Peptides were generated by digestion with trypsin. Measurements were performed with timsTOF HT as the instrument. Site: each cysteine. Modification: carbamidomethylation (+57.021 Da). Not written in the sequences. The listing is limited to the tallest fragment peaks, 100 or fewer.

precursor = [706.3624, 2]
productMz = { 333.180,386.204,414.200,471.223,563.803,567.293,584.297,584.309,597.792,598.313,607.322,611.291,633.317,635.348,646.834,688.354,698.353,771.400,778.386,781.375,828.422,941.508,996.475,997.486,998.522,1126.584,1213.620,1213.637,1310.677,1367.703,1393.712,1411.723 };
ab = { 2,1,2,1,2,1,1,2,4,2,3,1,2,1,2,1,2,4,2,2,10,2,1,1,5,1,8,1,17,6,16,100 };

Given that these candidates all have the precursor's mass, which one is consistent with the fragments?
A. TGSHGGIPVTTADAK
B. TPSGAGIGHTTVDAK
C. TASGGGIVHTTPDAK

Choice B, TPSGAGIGHTTVDAK. Count the b and y ions that match: 4 for A, 17 for B and 4 for C.

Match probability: 99%
Ion assignments: 333.18 [y3] | 386.20 [y7++] | 414.20 [b5] | 471.22 [b6] | 563.80 [y12++] | 584.31 [b7] | 597.79 [b13++] | 598.31 [y13-H2O++] | 607.32 [y13++] | 633.32 [b14++] | 646.83 [y14-H2O++] | 771.40 [y7] | 778.39 [b9] | 828.42 [y8] | 941.51 [y9] | 998.52 [y10] | 1126.58 [y12] | 1213.62 [y13] | 1310.68 [y14] | 1411.72 [prec]